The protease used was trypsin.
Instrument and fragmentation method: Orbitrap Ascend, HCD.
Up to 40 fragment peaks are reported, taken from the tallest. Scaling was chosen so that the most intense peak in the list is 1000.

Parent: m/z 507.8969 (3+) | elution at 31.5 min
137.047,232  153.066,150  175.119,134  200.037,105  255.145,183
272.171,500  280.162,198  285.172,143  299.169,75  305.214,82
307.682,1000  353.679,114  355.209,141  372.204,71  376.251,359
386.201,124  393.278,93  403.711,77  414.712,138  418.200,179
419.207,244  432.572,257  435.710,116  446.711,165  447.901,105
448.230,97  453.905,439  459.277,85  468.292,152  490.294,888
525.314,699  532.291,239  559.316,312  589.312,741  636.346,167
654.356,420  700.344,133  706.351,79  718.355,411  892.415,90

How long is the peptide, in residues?
Peptide length = 10 residues.

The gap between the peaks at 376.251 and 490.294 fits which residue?
The step is 114.043; asparagine (N) has residue mass 114.043 and matches it.

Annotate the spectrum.
175.12 is y1, 255.15 is y2-NH3, 272.17 is y2, 305.21 is whole tag, 355.21 is y3-CH4SO, 376.25 is b1, 419.21 is y3, 468.29 is y4-CH4SO, 490.29 is b2, 525.31 is y5-CH4SO, 532.29 is y4, 559.32 is b3-H3PO4, 589.31 is y5, 654.36 is y6-CH4SO, 700.34 is y6-H2O, 706.35 is b4-H3PO4, 718.36 is y6, 892.42 is b6-H3PO4

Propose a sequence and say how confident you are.
[TMTpro]-ANS[Phospho]M[Oxidation]EGLM[Oxidation]PR (99%)

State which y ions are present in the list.
y1, y2, y3, y4, y5 and y6.